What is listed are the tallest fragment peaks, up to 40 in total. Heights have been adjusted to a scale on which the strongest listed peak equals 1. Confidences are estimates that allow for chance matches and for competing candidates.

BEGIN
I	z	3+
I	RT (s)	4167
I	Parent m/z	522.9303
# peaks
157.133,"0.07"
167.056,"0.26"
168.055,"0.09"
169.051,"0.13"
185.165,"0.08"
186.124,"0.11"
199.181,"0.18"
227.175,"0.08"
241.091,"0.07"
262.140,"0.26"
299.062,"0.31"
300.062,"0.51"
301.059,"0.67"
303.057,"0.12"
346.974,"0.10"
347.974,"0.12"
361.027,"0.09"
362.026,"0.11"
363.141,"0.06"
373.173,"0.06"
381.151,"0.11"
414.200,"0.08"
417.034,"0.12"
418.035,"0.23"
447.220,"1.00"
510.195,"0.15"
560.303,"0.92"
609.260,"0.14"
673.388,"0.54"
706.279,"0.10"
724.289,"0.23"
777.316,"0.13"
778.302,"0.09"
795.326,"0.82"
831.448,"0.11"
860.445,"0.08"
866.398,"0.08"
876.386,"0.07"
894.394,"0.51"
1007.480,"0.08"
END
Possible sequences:
* ENHEVDAVIIGQDK: very strong
Modifications: none; Chemical formula: C66H107N19O25; Theoretical neutral mass: 1565.7686 Da; Precursor mass error: +0.3 ppm; Cleavages seen: 9 of 13; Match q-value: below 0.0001; Protein's organism: Aquifex aeolicus; Observed mass: 1565.769 Da; Order taken from the database: E1-H3, G11-Q12, D13-K14
Peak assignments: internal II-CO at 199.18; internal II at 227.18; y2 at 262.14; b3-H2O at 363.14; y3-NH3 at 373.17; b3 at 381.15; internal IGQD at 414.20; y4 at 447.22; b4 at 510.20; y5 at 560.30; b5 at 609.26; y6 at 673.39; b6-H2O at 706.28; b6 at 724.29; b7-H2O at 777.32; b7-NH3 at 778.30; b7 at 795.33; a8 at 866.40; b8-H2O at 876.39; b8 at 894.39; b9 at 1007.48

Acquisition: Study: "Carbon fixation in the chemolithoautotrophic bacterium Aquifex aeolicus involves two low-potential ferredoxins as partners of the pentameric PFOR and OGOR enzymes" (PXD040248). The sample material stems from Aquifex aeolicus. Experimental condition: strain: VF5; material: cells; medium: SME mineral medium with thiosulfate under H2/CO2; time: late exponential phase; extract: total protein extract (5% SDS), S-Trap digestion. The proteins were cleaved with trypsin. Note that the data were acquired on Q Exactive with HCD fragmentation.